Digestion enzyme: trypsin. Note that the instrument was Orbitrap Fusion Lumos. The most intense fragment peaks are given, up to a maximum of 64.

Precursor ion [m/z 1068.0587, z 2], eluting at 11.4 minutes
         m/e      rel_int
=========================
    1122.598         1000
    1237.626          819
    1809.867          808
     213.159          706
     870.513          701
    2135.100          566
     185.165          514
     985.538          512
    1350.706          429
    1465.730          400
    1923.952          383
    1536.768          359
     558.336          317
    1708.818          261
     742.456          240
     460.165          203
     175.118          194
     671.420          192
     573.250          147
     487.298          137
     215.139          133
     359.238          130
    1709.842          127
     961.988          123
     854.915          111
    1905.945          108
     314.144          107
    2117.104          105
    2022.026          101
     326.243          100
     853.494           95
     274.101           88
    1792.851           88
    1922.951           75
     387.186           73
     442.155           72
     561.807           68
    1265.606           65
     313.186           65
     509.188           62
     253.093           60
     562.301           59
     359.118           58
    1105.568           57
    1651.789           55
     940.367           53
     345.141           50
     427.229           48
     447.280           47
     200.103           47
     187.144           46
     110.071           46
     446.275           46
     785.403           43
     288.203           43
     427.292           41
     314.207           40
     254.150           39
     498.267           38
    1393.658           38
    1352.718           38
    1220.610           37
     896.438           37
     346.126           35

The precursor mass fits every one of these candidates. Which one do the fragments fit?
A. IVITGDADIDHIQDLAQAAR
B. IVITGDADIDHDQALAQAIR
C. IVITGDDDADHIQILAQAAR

B
Matches (b and y ions) = 19 for A, 28 for B and 16 for C.

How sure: confident
What each peak is:
110.071 → imm. H
175.118 → y1
185.165 → a2
187.144 → internal IT-CO
200.103 → internal QA
213.159 → b2
215.139 → internal IT
253.093 → internal DH
274.101 → internal TGD
288.203 → y2
313.186 → internal QAL
314.207 → internal VIT
326.243 → b3
345.141 → internal TGDA
359.118 → internal GDAD
359.238 → y3
387.186 → internal ITGD
427.292 → b4
487.298 → y4
558.336 → y5
561.807 → y10^2
671.420 → y6
742.456 → y7
785.403 → b8
853.494 → y8-NH3
854.915 → y16^2
870.513 → y8
896.438 → y17-H2O^2
961.988 → y18^2
985.538 → y9
1105.568 → y10-NH3
1122.598 → y10
1220.610 → y11-NH3
1237.626 → y11
1265.606 → b12
1350.706 → y12
1393.658 → b13
1465.730 → y13
1536.768 → y14
1651.789 → y15
1708.818 → y16
1792.851 → y17-NH3
1809.867 → y17
1905.945 → y18-NH3
1922.951 → y18
2022.026 → y19
2135.100 → p